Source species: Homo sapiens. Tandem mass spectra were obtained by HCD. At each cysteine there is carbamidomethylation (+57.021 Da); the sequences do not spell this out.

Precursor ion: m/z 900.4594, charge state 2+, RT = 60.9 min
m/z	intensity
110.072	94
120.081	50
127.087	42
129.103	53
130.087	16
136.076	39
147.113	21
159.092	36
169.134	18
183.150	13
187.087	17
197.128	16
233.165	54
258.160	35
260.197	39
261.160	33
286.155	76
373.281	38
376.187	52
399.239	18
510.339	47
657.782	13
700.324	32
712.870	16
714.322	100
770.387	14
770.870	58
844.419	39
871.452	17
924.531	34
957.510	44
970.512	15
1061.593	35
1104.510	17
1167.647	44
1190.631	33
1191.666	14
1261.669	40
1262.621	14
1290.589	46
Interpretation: LFDYAEHDLWHIIK (high)
PTMs: none | Calculated mass: 1798.9043 Da | Share of listed intensity explained: 67%
Peaks accounted for:
- 147.113: y1
- 260.197: y2
- 373.281: y3
- 510.339: y4
- 924.531: y7
- 1061.593: y8
- 1190.631: y9
- 1261.669: y10
- 712.870: y11++
- 770.387: y12++
- 261.160: b2
- 376.187: b3
- 1104.510: b9
- 1290.589: b10
- 714.322: b11++
- 770.870: b12++
- 129.103: y1-H2O
- 130.087: y1-NH3
- 233.165: a2
- 110.072: imm(H)
- 120.081: imm(F)
- 136.076: imm(Y)
- 159.092: imm(W)